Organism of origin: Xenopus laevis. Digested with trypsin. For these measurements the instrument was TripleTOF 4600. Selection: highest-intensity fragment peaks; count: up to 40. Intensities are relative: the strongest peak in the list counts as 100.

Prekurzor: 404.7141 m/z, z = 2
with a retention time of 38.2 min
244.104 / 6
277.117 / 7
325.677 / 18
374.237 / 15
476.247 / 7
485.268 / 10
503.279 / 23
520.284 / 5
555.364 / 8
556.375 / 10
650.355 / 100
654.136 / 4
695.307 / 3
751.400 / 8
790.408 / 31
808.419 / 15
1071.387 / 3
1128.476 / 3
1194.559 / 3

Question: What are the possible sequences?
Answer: {"GTFEGGLK": "secure, 99%"}

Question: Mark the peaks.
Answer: 650.36: y6, 503.28: y5, 325.68: y6++, 808.42: precursor, 374.24: y4, 485.27: y5-H2O, 751.40: y7, 277.12: int FE

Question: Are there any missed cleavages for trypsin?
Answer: Zero.

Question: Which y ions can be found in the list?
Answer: y4, y5, y6 and y7.

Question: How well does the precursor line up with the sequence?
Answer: Calculated m/z: 404.7136; error: +1.2 ppm.

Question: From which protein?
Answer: Succinate--CoA ligase [ADP-forming] subunit beta, mitochondrial (SUCLA2, A0A974DPA3), residues 106 to 113 (not unique: other genes encoding it, 1).